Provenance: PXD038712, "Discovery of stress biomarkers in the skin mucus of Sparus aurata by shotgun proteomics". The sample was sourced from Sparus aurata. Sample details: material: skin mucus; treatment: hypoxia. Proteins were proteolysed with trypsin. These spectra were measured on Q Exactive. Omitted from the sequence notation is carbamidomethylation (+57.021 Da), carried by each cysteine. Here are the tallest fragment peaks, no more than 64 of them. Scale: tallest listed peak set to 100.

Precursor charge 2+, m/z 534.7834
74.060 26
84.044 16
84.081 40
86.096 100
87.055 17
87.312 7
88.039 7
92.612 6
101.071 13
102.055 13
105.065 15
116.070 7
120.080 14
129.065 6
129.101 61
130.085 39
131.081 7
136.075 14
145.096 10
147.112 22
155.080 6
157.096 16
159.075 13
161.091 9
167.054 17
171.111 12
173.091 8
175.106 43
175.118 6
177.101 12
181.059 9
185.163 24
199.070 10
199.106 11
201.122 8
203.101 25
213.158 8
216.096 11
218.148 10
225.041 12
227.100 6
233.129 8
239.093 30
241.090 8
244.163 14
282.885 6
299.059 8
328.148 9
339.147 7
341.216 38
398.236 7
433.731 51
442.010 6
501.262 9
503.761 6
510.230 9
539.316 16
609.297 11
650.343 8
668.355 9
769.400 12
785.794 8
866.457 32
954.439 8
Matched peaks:
147.112: y1+
244.163: y2+
341.216: y3+
539.316: y5+
668.355: y6+
769.400: y7+
866.457: y8+
433.731: y8++
203.101: b2+
129.101: y1-H2O+
130.085: y1-NH3+
650.343: y6-H2O+
74.060: a1+
175.106: a2+
328.148: internal PTE
84.044: E-H2O immonium
84.081: K-NH3 immonium
102.055: E immonium
Best match: TTPTEPTPPK
Reliability: 99%
Other possibilities: none
PTMs: none | Theoretical neutral mass: 1067.5499 Da | Share of listed intensity explained: 46% | Bonds covered: 7 of 9 | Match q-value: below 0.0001 | Source protein: Intersectin 1 (ITSN1, A0A671WMD2) | Protein's organism: Sparus aurata | Precursor neutral mass: 1067.552 Da | Order taken from the database: P6-T7